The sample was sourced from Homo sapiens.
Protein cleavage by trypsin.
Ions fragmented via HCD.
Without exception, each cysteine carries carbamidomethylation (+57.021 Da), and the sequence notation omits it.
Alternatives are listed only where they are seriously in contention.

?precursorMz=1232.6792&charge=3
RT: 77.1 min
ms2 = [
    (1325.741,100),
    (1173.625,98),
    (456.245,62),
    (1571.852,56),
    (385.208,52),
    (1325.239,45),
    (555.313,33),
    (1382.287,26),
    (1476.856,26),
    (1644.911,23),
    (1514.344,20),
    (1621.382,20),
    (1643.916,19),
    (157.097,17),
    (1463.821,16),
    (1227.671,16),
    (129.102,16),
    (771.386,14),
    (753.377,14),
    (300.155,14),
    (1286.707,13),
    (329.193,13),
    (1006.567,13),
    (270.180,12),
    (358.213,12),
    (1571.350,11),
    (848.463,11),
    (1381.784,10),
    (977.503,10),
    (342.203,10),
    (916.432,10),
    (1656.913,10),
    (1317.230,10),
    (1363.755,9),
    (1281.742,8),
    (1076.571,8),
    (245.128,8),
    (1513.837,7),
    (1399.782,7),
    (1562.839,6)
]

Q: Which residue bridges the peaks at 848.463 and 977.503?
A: They sit 129.040 apart, and that matches glutamate (E) (residue mass 129.043).

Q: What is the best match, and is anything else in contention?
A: (+43.01)-LLDAVDTYIPVPARDLEKPFLLPVEAVYSVPGR
Estimated probability: 0.99

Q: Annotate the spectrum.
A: 329.193 is y3 +PGR; 848.463 is y8; 977.503 is y9 +E; 1076.571 is y10 +V; 1173.625 is y11 +P; 1286.707 is y12 +L; 1399.782 is y13 +L; 1643.916 is y15 +PF; 1325.239 is y24 2+; 1381.784 is y25 2+ +I; 1513.837 is y27 2+ +TY; 1571.350 is y28 2+ +D; 157.097 is b1 +(+43.01)-L; 270.180 is b2 +L; 385.208 is b3 +D; 456.245 is b4 +A; 555.313 is b5 +V; 771.386 is b7 +DT; 1562.839 is y28-NH3 2+; 753.377 is b7-H2O; 916.432 is b8-H2O; 129.102 is a1; 245.128 is int PF; 300.155 is int LDA; 358.213 is int PFL; 1325.741 is y24 2+ isotope; 1382.287 is y25 2+ isotope; 1514.344 is y27 2+ isotope; 1644.911 is y15 isotope

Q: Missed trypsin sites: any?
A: No cut occurred after R14, so the count is 1.